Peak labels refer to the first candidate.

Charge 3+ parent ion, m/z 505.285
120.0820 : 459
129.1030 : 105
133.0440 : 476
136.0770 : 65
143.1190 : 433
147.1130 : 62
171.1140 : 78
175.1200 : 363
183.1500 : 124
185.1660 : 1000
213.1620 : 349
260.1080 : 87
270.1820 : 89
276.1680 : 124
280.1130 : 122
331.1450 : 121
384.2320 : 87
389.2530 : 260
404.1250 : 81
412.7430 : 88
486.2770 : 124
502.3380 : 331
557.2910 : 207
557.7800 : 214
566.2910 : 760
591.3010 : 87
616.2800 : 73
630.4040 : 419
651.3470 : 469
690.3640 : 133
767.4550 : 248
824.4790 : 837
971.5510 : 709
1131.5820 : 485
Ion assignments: 175.1200 -> y1, 276.1680 -> y2, 389.2530 -> y3, 502.3380 -> y4, 767.4550 -> y6, 384.2320 -> y6++, 824.4790 -> y7, 412.7430 -> y7++, 971.5510 -> y8, 486.2770 -> y8++, 1131.5820 -> y9, 566.2910 -> y9++, 651.3470 -> y11++, 213.1620 -> b2, 270.1820 -> b3, 690.3640 -> b6, 557.2910 -> y9-H2O++, 557.7800 -> y9-NH3++, 185.1660 -> a2, 143.1190 -> int. LG-CO, 171.1140 -> int. LG, 331.1450 -> int. GIC[+57.0215], 120.0820 -> immonium F, 133.0440 -> immonium C(cam)
Best candidate: VLGIC[+57.0215]FGHQIITR
Match confidence: 0.99
Alternative assignments: none
Calculated mass: 1512.8235 Da
Explained intensity: 87%
Backbone bonds with an ion: 10 of 12
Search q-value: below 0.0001
Neutral mass: 1512.833 Da

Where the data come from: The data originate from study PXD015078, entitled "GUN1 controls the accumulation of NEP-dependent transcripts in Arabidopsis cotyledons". The sample was obtained from Arabidopsis thaliana. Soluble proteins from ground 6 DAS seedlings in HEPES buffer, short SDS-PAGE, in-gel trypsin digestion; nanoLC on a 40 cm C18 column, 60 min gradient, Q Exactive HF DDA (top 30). Conditions of this sample: strain: Col-0; genotype: wild type; material: seedlings (cotyledons); treatment: lincomycin; time: 6 days after sowing; extract: soluble protein fraction. Proteolysis: trypsin.